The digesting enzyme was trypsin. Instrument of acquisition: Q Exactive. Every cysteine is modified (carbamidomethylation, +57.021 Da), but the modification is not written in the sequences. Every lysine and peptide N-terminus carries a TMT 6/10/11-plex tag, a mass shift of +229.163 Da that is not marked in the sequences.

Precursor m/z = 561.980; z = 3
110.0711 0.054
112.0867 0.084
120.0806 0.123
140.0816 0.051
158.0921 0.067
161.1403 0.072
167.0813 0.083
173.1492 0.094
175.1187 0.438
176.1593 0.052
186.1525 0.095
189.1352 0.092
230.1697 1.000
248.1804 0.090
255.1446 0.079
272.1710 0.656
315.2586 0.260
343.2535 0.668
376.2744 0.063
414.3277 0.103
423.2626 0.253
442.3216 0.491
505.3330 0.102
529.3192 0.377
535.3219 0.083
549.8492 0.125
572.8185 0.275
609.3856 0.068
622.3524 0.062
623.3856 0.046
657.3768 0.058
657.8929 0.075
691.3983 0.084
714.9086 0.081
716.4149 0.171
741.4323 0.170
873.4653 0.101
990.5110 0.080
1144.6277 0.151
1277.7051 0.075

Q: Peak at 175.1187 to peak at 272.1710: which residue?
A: Spacing 97.0523 -> proline (P), residue mass 97.0528.

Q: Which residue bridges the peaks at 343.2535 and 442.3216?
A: A difference of 99.0681 is observed; it matches valine (V), residue mass 99.0684.

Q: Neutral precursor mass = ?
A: 1682.918 Da; that is (m/z − 1.00728) times 3.

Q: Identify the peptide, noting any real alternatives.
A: LVPSDKFS[+79.9663]PR
Conf.: 0.99

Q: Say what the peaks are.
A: 175.1187 = y1 | 272.1710 = y2 | 343.2535 = b1 | 442.3216 = b2 | 741.4323 = b5 | 549.8492 = b6++ | 623.3856 = b7++ | 158.0921 = y1-NH3 | 255.1446 = y2-NH3 | 423.2626 = y5-H3PO4++ | 1144.6277 = y8-H3PO4 | 572.8185 = y8-H3PO4++ | 622.3524 = y9-H3PO4++ | 657.8929 = b8-H3PO4++ | 315.2586 = a1 | 414.3277 = a2 | 529.3192 = p-H3PO4+++ | 505.3330 = internal-KF | 657.3768 = internal-PSDK | 112.0867 = imm R-NH3 | 120.0806 = imm F | 230.1697 = intact tag